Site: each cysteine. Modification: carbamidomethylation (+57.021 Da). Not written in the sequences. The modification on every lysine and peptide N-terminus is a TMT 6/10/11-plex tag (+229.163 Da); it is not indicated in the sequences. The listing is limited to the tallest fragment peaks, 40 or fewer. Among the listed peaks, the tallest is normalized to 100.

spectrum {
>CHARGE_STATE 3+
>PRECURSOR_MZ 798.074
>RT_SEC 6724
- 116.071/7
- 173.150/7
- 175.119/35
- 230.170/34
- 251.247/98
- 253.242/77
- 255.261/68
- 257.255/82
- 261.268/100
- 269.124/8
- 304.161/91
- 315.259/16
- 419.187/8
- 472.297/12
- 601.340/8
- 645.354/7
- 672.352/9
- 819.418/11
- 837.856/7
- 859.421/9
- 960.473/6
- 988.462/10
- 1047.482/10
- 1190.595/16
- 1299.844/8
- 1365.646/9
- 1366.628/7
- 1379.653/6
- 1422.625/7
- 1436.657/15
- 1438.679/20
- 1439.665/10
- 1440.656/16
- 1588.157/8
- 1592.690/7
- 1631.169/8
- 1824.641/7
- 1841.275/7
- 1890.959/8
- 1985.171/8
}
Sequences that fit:
  IEEEEEKCNQLIDER (secure)
Mods: only the fixed ones | Theoretical neutral mass: 2391.1993 Da | Share of listed intensity explained: 28% | Protein match: Myosin heavy chain (MGAL_10B062845, A0A8B6EPW8) | Location: 456-470 | Species: Mytilus galloprovincialis | Neutral mass: 2391.200 Da
Ions assigned: y1 = 175.119, y2 = 304.161, y3 = 419.187, y5 = 645.354, y8 = 1047.482, b2 = 472.297, b3 = 601.340, b5 = 859.421, b6 = 988.462, a1 = 315.259, a6 = 960.473, whole tag = 230.170

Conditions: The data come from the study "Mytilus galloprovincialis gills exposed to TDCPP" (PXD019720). Source organism: Mytilus galloprovincialis. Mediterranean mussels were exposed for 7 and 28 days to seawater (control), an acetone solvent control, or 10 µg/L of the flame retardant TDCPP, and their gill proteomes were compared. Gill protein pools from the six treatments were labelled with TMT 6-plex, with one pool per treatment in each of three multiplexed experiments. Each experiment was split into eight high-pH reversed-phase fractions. Gill proteins extracted in urea/thiourea/CHAPS, pooled (4 gills), acetone-precipitated, reduced, alkylated, trypsin-digested, TMT6plex-labelled, high-pH reversed-phase fractionated (8 fractions); nanoLC-MS/MS on an LTQ Orbitrap Elite. Conditions of this sample: run type: fraction series; material: gills; mixed conditions: control, solvent control (acetone) and TDCPP 10 µg/L at 7 and 28 days; extract: high pH reversed-phase peptide fraction; fraction: fraction 1. Proteolytic enzyme: trypsin. Recorded on LTQ Orbitrap Elite.